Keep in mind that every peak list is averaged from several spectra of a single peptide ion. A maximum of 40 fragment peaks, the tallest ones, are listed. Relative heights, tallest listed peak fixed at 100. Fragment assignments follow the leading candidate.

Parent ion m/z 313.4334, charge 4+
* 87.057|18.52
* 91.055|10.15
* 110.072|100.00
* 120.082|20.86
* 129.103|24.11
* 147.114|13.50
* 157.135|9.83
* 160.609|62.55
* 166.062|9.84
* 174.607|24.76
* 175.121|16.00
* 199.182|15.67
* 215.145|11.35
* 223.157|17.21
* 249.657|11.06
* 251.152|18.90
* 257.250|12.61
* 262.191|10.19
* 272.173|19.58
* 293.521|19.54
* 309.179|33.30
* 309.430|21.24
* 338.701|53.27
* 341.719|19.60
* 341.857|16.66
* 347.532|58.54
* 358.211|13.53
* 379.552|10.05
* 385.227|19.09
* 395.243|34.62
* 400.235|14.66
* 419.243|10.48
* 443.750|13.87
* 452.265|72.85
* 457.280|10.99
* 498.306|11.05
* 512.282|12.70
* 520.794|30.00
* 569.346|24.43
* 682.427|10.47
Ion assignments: y1 at 175.121 | y2 at 272.173 | y3 at 419.243 | y6++ at 395.243 | y7++ at 452.265 | y8++ at 520.794 | y8+++ at 347.532 | y9+++ at 385.227 | b3++ at 174.607 | y7-NH3++ at 443.750 | y8-NH3++ at 512.282 | prec-NH3++++ at 309.179 | int(LH-CO) at 223.157 | int(LH) at 251.152 | immonium N at 87.057 | immonium H at 110.072 | immonium F at 120.082 | prec-NH3++++ isotope at 309.430
Rank 1: PLHNLTRFPR
Est. probability: 0.99
Bond coverage: 7 of 9 | Organism: Escherichia coli | Stretches of unproven order: L5-R7

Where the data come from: organism=Escherichia coli. Method used for fragmentation: HCD.